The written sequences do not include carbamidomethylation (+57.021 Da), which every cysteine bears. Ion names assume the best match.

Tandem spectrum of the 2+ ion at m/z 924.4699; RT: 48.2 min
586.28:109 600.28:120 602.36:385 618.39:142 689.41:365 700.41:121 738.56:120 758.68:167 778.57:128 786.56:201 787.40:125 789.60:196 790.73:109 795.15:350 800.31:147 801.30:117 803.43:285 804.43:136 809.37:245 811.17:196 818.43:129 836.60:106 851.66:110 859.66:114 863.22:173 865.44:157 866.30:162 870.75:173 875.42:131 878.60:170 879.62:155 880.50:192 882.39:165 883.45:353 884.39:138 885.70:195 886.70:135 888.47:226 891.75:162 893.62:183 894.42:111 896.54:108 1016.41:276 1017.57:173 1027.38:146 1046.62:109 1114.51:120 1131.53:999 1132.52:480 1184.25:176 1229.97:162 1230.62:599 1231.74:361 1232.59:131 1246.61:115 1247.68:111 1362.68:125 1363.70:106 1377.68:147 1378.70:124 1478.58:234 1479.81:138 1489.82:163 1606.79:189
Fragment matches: 602.36 [y5]; 689.41 [y6]; 803.43 [y7]; 1016.41 [y9]; 1131.53 [y10]; 1230.62 [y11]; 1377.68 [y12]; 1606.79 [y14]; 618.39 [b5]; 1246.61 [b11]; 1114.51 [y10-NH3]; 600.28 [b5-H2O]; 700.41 [b6-NH3]; 1017.57 [y9+i]; 1132.52 [y10+i]; 1231.74 [y11+i]; 1247.68 [b11+i]; 1378.70 [y12+i]
Top candidate: IQQTFVDVNNSPNMLK (99%)
Cleavages seen: 8 of 15 | From protein: Assembly-complementing factor 4 (ACF4, P47129) | Position in protein: 146-161 | Order not shown by the fragments: I1-Q2, Q3-T4, V8-N9, P12-K16

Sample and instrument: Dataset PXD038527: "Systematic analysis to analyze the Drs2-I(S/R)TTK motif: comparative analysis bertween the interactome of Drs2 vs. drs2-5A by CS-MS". The sample was taken from Saccharomyces cerevisiae. Experimental condition: material: cells; treatment: DSSO crosslinking 2.5 mM; extract: GFP-Trap pull-down. Protease: trypsin. Measured on LTQ Orbitrap Velos (CID). MS2 resolution: low (0.5 m/z tolerance).